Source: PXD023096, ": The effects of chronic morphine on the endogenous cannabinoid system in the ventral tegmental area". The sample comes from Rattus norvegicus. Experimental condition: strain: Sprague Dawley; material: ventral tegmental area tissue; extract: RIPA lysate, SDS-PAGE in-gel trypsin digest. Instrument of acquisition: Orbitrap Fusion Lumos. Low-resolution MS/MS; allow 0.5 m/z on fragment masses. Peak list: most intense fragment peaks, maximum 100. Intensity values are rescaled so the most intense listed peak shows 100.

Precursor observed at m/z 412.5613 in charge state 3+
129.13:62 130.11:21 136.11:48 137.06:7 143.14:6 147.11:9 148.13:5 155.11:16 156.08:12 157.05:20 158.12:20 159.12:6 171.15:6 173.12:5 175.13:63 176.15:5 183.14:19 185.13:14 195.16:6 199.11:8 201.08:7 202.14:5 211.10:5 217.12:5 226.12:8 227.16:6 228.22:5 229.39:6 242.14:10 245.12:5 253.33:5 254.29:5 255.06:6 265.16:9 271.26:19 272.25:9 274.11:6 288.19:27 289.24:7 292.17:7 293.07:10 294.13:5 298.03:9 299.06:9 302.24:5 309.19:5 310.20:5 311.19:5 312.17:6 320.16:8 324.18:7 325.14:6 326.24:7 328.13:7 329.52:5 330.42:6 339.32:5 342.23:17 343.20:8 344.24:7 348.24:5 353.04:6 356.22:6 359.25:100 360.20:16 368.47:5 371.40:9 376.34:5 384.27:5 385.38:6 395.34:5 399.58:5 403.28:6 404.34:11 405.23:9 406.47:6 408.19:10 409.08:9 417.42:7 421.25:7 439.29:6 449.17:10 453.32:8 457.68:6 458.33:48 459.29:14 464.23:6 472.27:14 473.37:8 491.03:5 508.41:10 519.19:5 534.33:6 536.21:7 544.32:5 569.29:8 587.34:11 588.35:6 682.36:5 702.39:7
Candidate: RSQPKT[Phospho]VALR, leaning, 70%; alternatively RS[Phospho]QPKTVALR, doubtful, 25%
Neutral mass: 1234.662 Da
Explained peaks (first sequence):
- 175.13: y1+ +R
- 288.19: y2+ +L
- 359.25: y3+ +A
- 458.33: y4+ +V
- 157.05: y1-H2O+
- 158.12: y1-NH3+
- 342.23: y3-NH3+
- 129.13: a1+
- 271.26: y5-H3PO4++ or y2-NH3+
- 360.20: y3+ isotope
- 459.29: y4+ isotope